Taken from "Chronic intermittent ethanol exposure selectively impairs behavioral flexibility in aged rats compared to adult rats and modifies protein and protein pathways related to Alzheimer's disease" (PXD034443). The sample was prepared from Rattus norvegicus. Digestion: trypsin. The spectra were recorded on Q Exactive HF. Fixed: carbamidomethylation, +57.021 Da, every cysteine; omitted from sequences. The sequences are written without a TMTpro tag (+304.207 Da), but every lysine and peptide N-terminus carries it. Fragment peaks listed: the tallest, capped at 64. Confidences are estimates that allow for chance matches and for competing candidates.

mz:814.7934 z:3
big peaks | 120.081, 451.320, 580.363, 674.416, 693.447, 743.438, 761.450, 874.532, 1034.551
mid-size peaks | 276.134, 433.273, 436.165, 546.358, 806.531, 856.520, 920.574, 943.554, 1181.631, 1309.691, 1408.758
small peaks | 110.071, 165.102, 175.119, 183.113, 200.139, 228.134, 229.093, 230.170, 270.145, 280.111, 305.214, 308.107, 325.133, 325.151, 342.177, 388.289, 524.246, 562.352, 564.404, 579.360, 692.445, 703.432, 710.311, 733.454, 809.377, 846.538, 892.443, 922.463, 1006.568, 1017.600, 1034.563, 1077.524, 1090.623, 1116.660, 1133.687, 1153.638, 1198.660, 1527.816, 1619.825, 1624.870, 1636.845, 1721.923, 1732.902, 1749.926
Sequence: QIQSLCFQVNNLLEK
Posterior probability: 99%
Modified residues: only the fixed ones
Calculated monoisotopic mass: 2441.3598 Da
Precursor mass error: -0.6 ppm
Bond coverage: 14 of 14
Protein: COP9 signalosome complex subunit 4 (Cops4, Q68FS2)
Location: 373-387
Organism: Rattus norvegicus
Observed mass: 2441.358 Da
Fragment annotation: Imm-F = 120.081 | internal-QV-CO = 200.139 | internal-QV = 228.134 | internal-NN = 229.093 | internal-FQ = 276.134 | internal-CF-CO = 280.111 | tag ion = 305.214 | internal-CF = 308.107 | internal-QVN = 342.177 | b1 = 433.273 | internal-CFQ = 436.165 | y1 = 451.320 | b2 = 546.358 | y2-H2O = 562.352 | y2 = 580.363 | b3 = 674.416 | y3 = 693.447 | a4 = 733.454 | b4-H2O = 743.438 | b4 = 761.450 | y4 = 806.531 | a5 = 846.538 | b5-H2O = 856.520 | b5 = 874.532 | y5 = 920.574 | a6 = 1006.568 | y6-NH3 = 1017.600 | b6 = 1034.563 | y7-NH3 = 1116.660 | y7 = 1133.687 | a7 = 1153.638 | b7 = 1181.631 | b8 = 1309.691 | b9 = 1408.758 | b11-NH3 = 1619.825 | b11 = 1636.845 | a12 = 1721.923 | b12-NH3 = 1732.902 | b12 = 1749.926